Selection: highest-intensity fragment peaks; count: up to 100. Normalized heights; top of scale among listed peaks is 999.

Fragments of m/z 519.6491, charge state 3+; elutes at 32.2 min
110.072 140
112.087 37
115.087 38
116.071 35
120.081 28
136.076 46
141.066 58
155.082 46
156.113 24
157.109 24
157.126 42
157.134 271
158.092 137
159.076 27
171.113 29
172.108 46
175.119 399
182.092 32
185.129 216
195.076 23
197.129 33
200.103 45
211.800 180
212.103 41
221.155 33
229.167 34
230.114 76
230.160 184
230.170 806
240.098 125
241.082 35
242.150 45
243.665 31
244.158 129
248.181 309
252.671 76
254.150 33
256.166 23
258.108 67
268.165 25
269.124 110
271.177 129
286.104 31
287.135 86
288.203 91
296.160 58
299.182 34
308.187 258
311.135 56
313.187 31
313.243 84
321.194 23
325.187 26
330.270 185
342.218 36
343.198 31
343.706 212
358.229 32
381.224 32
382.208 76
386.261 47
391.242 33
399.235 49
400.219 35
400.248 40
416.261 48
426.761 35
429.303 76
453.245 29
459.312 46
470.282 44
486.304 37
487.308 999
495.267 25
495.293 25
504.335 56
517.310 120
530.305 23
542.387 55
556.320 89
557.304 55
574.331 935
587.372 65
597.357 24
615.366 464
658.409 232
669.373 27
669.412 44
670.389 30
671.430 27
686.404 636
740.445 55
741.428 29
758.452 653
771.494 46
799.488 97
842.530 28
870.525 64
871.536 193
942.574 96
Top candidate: K(tmt)EQALALGTQLR
Match probability: 65%
Other contenders: (tmt)-KEQALALGTQLR [30%]
Too few site-determining ions to place the modification firmly.
Measured neutral mass: 1555.925 Da
Annotation for the first candidate: 487.308 (b(2)), 574.331 (y(5)), 230.170 (tag ion), 758.452 (y(7)), 686.404 (b(4)), 615.366 (b(3)), 175.119 (y(1)), 157.134 (internal AL-CO), 308.187 (b(3)++), 658.409 (a(4)), 185.129 (internal AL), 343.706 (b(4)++), 871.536 (y(8)), 330.270 (a(1)), 158.092 (y(1)-NH3), 244.158 (b(2)++), 271.177 (y(2)-NH3), 240.098 (internal EQ-H2O), 517.310 (y(4)), 269.124 (internal GTQ-H2O), 799.488 (b(5)), 942.574 (y(9)), 288.203 (y(2)), 556.320 (y(5)-H2O), 287.135 (internal GTQ), 230.114 (internal TQ), 258.108 (internal EQ), 587.372 (a(3)), 870.525 (b(6)), 141.066 (internal GT-H2O), 740.445 (y(7)-H2O), 557.304 (y(5)-NH3), 399.235 (y(3)-NH3), 416.261 (y(3)), 771.494 (a(5)), 172.108 (internal QA-CO), 459.312 (a(2)), 200.103 (internal QA), 242.150 (internal QL), 470.282 (b(2)-NH3), 212.103 (internal TQ-H2O), 400.248 (b(5)++), 112.087 (R-NH3 immonium), 426.761 (b(6)-H2O++), 400.219 (internal LGTQ), 299.182 (b(3)-H2O++), 391.242 (b(5)-H2O++), 343.198 (internal TQL), 313.187 (internal QAL), 670.389 (y(6)-NH3), 741.428 (y(7)-NH3), 171.113 (internal LG), 842.530 (a(6)), 669.373 (b(4)-NH3), 159.076 (internal GT), 325.187 (internal TQL-H2O), 597.357 (b(3)-H2O), 157.109 (y(1)-H2O), 256.166 (internal ALA)

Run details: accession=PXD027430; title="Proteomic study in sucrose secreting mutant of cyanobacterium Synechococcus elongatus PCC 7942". The sample under study is from Synechococcus elongatus PCC 7942 = FACHB-805. Sample conditions: strain: PCC 7942. Enzyme used for proteolysis: trypsin. Source instrument: Q Exactive HF.